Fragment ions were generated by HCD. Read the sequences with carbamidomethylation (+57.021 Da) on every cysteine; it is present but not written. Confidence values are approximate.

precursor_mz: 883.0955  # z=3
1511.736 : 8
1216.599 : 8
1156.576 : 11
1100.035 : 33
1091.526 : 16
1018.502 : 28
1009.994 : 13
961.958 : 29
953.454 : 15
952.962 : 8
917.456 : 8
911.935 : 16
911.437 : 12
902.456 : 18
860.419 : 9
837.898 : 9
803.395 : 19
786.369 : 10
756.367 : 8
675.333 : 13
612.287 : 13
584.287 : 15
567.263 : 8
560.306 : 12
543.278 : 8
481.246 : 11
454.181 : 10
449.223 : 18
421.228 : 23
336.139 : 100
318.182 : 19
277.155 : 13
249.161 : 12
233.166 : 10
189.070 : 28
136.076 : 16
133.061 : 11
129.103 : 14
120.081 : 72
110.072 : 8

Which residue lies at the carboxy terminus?
Asparagine (N).

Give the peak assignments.
133.061 = y1 +N | 560.306 = y5 | 675.333 = y6 +D | 803.395 = y7 +Q | 902.456 = y8 +V | 1216.599 = y10 +WQ | 1511.736 = y13 +GHT | 756.367 = y13++ | 837.898 = y14++ +Y | 911.437 = y15++ +F | 961.958 = y16++ +T | 1018.502 = y17++ +L | 1100.035 = y18++ +Y | 1156.576 = y19++ +L | 189.070 = b2 +MG | 336.139 = b3 +F | 449.223 = b4 +L | 612.287 = b5 +Y | 543.278 = y5-NH3 | 786.369 = y7-NH3 | 952.962 = y16-H2O++ | 953.454 = y16-NH3++ | 1009.994 = y17-NH3++ | 1091.526 = y18-NH3++ | 421.228 = a4 | 249.161 = internal LY-CO | 277.155 = internal LY | 318.182 = internal GFL | 481.246 = internal GFLY | 110.072 = Imm-H | 120.081 = Imm-F | 136.076 = Imm-Y | 911.935 = y15++ M+1

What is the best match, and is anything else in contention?
MGFLYLTFYGHTWQVQDKIDAN (0.99)

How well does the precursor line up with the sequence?
The calculated value is m/z 883.0932, and the resulting error is +2.6 ppm.

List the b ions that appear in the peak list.
b2, b3, b4 and b5.

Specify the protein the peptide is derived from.
Gamma-butyrobetaine dioxygenase (BBOX1, O75936), residues 169 to 190.